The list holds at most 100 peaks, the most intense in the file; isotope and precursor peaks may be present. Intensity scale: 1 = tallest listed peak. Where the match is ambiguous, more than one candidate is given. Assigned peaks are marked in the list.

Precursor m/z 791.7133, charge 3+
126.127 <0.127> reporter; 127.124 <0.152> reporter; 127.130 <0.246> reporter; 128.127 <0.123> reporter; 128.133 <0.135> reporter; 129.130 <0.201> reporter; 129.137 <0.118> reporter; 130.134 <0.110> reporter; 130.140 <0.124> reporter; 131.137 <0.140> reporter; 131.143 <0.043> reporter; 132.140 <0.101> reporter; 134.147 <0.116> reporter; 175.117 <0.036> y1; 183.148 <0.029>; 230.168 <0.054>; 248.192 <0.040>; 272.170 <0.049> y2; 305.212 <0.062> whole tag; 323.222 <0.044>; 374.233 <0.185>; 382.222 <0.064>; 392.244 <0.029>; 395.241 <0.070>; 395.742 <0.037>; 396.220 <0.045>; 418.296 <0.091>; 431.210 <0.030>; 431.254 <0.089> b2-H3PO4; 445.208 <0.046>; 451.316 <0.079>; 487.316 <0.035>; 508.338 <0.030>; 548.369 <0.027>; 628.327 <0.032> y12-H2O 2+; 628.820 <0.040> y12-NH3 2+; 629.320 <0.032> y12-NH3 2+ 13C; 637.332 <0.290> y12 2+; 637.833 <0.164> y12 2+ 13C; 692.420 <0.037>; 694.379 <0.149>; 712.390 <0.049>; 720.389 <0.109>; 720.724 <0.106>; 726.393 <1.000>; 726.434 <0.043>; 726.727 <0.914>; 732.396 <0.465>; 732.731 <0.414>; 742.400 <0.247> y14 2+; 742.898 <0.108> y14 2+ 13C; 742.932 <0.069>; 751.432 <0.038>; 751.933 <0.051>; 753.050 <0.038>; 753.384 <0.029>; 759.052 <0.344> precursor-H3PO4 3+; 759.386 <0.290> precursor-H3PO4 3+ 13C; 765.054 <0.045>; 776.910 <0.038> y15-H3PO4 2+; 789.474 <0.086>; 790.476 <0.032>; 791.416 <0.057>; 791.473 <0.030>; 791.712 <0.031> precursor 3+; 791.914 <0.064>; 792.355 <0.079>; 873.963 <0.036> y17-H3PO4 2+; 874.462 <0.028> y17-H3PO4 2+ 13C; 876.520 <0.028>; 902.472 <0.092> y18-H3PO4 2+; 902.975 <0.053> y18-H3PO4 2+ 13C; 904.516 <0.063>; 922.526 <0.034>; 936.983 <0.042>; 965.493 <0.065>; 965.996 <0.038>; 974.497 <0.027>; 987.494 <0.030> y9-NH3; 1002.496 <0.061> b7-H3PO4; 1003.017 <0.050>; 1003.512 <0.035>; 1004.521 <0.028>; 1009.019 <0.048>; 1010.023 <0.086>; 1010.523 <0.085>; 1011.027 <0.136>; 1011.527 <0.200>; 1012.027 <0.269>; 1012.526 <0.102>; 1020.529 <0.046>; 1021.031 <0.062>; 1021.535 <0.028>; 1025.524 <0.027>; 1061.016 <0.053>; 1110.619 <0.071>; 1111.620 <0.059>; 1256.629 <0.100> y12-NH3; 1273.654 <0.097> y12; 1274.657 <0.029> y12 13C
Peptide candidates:
1. (+304.21)-S(+79.97)GPPS(+79.97)PLPTATSFSGPRPR: 0.98
Modified residues: a TMTpro tag on the N-terminus, phosphorylation on S1 and phosphorylation on S5; Molecular formula: C92[13C]7H160N26[15N]2O35P2; Calculated mass: 2372.1252 Da; Error: -3.0 ppm; Explained intensity: 39%; Observed mass: 2372.118 Da; Order not fixed by the main ion series: S1-S5, P6-L7, P8-R17

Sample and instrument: Sample conditions: fraction: 7. Digestion protease: trypsin. Fragmentation mode: HCD.